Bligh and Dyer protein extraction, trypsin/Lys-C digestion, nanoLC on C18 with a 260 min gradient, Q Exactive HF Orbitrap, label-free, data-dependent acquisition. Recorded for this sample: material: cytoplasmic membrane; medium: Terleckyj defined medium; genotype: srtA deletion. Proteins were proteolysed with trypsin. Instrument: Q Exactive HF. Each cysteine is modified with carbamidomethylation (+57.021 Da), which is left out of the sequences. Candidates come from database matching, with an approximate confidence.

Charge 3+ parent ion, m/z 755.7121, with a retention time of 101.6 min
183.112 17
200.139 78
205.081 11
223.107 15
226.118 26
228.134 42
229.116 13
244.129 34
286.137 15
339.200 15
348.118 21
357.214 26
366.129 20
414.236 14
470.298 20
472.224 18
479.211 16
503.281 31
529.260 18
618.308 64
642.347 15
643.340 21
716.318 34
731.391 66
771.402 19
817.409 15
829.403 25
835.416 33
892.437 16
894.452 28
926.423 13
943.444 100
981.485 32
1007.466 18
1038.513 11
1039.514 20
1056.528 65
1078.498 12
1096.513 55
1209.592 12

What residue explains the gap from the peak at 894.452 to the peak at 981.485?
The gap equals 87.033 and corresponds to serine (S), which has a residue mass of 87.032.

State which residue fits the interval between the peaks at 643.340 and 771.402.
With a residue mass of 128.059, glutamine (Q) matches the gap of 128.062.

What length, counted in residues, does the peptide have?
Its length is 21 residues.

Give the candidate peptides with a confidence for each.
NLDKTAQGDLIDSYLDKLGDA (firm)

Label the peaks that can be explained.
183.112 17 ?
200.139 78 a(2)
205.081 11 y(2)
223.107 15 ?
226.118 26 ?
228.134 42 b(2)
229.116 13 LD internal
244.129 34 DK internal
286.137 15 GDL internal
339.200 15 ?
348.118 21 DSY-H2O internal
357.214 26 LDK internal
366.129 20 DSY internal
414.236 14 DKLG internal
470.298 20 LDKL internal
472.224 18 b(9)++
479.211 16 IDSY internal
503.281 31 y(5)
529.260 18 ?
618.308 64 y(6)
642.347 15 ?
643.340 21 b(6)
716.318 34 ?
731.391 66 y(7)
771.402 19 b(7)
817.409 15 ?
829.403 25 ?
835.416 33 ?
892.437 16 ?
894.452 28 y(8)
926.423 13 b(9)-NH3
943.444 100 b(9)
981.485 32 y(9)
1007.466 18 ?
1038.513 11 b(10)-H2O
1039.514 20 ?
1056.528 65 b(10)
1078.498 12 y(10)-H2O
1096.513 55 y(10)
1209.592 12 y(11)